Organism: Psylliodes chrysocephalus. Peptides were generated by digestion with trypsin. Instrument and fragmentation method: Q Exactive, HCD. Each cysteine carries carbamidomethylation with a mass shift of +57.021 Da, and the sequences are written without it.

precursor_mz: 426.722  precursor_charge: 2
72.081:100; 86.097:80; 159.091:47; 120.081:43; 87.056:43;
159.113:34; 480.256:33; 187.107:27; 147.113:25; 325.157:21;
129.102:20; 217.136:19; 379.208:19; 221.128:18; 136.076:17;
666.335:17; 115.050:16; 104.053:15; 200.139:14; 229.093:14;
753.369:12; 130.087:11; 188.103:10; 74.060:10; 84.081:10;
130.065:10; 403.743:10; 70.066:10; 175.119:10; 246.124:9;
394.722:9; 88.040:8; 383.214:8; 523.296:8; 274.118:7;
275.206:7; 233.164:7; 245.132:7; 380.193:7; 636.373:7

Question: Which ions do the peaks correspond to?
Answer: immonium V (72.08) | immonium W (159.09) | immonium F (120.08) | a2 (159.11) | y4 (480.26) | b2 (187.11) | y5-NH3 2+ (325.16) | y3 (379.21) | y5 (666.34) | y6 (753.37) | immonium T (74.06) | y1 (175.12) | internal SW-CO (246.12) | internal SW (274.12)

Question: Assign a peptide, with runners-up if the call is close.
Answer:
#1 VSWTFGR, near certain